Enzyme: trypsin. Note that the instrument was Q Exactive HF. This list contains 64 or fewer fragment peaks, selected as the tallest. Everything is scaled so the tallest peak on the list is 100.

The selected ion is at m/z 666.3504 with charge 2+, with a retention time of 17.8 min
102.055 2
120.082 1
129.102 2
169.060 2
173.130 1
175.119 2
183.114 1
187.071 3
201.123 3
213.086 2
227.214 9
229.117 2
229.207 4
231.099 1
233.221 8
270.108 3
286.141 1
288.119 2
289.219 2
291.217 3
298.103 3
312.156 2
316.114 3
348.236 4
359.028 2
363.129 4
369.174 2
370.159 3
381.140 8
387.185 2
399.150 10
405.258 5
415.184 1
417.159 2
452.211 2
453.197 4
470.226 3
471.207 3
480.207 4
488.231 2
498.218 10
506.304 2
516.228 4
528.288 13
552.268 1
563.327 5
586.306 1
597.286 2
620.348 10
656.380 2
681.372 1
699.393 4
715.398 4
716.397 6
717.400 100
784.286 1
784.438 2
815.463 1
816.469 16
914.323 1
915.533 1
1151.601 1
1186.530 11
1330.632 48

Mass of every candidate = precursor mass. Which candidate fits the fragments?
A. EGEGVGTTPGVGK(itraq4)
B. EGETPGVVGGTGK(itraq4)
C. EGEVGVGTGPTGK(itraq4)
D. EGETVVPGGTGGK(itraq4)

D, which is EGETVVPGGTGGK(itraq4).

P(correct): 99%
Fragment annotation: {"291.217": "y1+", "348.236": "y2+", "405.258": "y3+", "506.304": "y4+", "563.327": "y5+", "620.348": "y6+", "717.400": "y7+", "816.469": "y8+", "915.533": "y9+", "187.071": "b2+", "316.114": "b3+", "417.159": "b4+", "516.228": "b5+", "699.393": "y7-H2O+", "169.060": "b2-H2O+", "298.103": "b3-H2O+", "399.150": "b4-H2O+", "498.218": "b5-H2O+", "597.286": "b6-H2O+", "102.055": "a1+", "288.119": "a3+", "488.231": "a5+", "173.130": "internal TV-CO", "183.114": "internal TV-H2O", "201.123": "internal TV", "213.086": "internal ET-H2O", "231.099": "internal ET", "387.185": "internal GETV"}